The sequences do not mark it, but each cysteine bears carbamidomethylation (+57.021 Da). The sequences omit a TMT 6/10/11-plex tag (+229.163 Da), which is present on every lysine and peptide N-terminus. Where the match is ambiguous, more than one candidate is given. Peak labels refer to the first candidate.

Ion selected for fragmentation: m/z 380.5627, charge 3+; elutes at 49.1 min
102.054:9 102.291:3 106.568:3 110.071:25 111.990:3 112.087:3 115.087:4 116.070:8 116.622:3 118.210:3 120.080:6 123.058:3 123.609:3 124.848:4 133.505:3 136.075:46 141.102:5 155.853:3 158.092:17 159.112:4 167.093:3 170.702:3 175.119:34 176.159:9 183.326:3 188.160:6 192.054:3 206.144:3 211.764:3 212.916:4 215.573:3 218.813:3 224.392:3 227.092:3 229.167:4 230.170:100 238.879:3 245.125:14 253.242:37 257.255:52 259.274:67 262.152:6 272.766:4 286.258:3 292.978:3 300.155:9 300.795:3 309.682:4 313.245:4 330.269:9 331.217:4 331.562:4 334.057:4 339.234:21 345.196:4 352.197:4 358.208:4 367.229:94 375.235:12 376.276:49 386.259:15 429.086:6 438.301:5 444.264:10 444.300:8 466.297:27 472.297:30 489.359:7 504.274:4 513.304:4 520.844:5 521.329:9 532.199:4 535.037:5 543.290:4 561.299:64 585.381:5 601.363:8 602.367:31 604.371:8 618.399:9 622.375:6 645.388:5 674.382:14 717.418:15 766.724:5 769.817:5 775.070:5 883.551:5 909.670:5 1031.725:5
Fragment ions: y1+ at 175.119 | y2+ at 262.152 | y3+ at 375.235 | y4+ at 504.274 | y5+ at 561.299 | y6+ at 674.382 | b1+ at 367.229 | b2+ at 466.297 | y1-NH3+ at 158.092 | y2-NH3+ at 245.125 | y3-NH3+ at 358.208 | y5-H2O+ at 543.290 | a1+ at 339.234 | a2+ at 438.301 | internal IGE at 300.155 | imm(E) at 102.054 | imm(H) at 110.071 | imm(R-NH3) at 112.087 | intact tag at 230.170
Candidate: HVIGEISR
Conf.: confident
Molecular formula: C47[13C]4H87N14[15N]O14 | Theoretical neutral mass: 1138.6661 Da | Matched intensity: 42% | Cleavages seen: 7 of 7 | Protein: Galactokinase (MGAL_10B005745, A0A8B6GIP4) | Residues: 281-288 | Taxon: Mytilus galloprovincialis | Neutral mass: 1138.666 Da

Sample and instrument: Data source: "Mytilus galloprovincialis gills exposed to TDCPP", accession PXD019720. The material is from Mytilus galloprovincialis. Conditions of this sample: run type: fraction series; material: gills; mixed conditions: control, solvent control (acetone) and TDCPP 10 µg/L at 7 and 28 days; extract: high pH reversed-phase peptide fraction; fraction: fraction 4. Digestion was done with trypsin. Acquisition instrument: LTQ Orbitrap Elite.